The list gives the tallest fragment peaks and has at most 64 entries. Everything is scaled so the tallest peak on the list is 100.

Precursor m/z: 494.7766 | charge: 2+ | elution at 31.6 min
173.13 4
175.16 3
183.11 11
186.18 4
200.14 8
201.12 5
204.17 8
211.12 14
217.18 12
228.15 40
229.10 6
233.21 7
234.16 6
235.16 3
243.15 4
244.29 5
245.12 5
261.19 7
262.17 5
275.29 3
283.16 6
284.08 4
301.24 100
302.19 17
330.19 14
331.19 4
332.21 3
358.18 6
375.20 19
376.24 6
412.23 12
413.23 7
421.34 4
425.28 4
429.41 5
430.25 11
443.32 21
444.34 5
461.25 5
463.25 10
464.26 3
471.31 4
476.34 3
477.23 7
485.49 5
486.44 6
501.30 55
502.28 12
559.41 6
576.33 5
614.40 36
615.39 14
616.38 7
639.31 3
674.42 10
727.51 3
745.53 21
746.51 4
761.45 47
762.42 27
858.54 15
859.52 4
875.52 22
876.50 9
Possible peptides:
1) LNFIAEPGK (prob. 0.99)
Modified residues: none
Molecular formula: C46H73N11O13
Calculated monoisotopic mass: 987.5389 Da
Explained intensity: 65%
Cleavages seen: 7 of 8
Measured neutral mass: 987.539 Da
Order not fixed by the main ion series: G8-K9
Fragment ions: 186.18 is y2-H2O | 200.14 is a2 | 204.17 is y2 | 211.12 is b2-NH3 | 228.15 is b2 | 283.16 is y3-H2O | 301.24 is y3 | 358.18 is b3-NH3 | 375.20 is b3 | 376.24 is b3 13C | 412.23 is y4-H2O | 430.25 is y4 | 471.31 is b4-NH3 | 501.30 is y5 | 502.28 is y5 13C | 559.41 is b5 | 614.40 is y6 | 615.39 is y6 13C | 761.45 is y7 | 762.42 is y7 13C | 858.54 is y8-NH3 | 859.52 is y8-NH3 13C | 875.52 is y8 | 876.50 is y8 13C

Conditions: Recorded for this sample: organism: enrichment culture (Acetobacterium wieringae and Comamonas sp.); material: cells; medium: H2/bicarbonate minimal medium; treatment: no isoprene; time: 10 days. Protease used: trypsin. The instrument in this experiment was Orbitrap Fusion Lumos; ions were fragmented by HCD. Fragment m/z values are accurate only to about 0.5.